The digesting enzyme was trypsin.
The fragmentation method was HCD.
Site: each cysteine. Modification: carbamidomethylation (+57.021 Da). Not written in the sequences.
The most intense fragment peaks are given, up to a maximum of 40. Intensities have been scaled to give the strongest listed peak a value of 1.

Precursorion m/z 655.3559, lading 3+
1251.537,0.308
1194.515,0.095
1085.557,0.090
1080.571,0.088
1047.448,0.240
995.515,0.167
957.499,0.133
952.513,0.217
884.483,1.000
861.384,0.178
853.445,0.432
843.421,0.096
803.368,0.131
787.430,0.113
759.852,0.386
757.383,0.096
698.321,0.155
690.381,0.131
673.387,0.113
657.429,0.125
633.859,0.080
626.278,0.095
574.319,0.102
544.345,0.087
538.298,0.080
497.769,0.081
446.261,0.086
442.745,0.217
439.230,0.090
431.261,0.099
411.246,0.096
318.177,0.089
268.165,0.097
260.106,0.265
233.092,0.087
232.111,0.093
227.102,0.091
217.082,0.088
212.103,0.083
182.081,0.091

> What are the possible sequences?
VKVFTDYVQPNVQVAEK
ID confidence: 0.99
Competing matches: none found

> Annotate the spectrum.
internal PN: 212.103
internal TD: 217.082
internal VQPN: 439.230
y8(2+): 442.745
y4: 446.261
y9-H2O(2+): 497.769
internal PNVQV: 538.298
y5: 574.319
y6: 673.387
b6: 690.381
y7: 787.430
b7: 853.445
y8: 884.483
b8: 952.513
y9-NH3: 995.515
b9: 1080.571
Likely interfering peptide: VCVSPGIGFGEYGDDHVR, 3+, precursor 655.30. Ions: b2 260.106, y3 411.246, y6 698.321, y7 861.384, y9 1047.448, y10 1194.515, y11 1251.537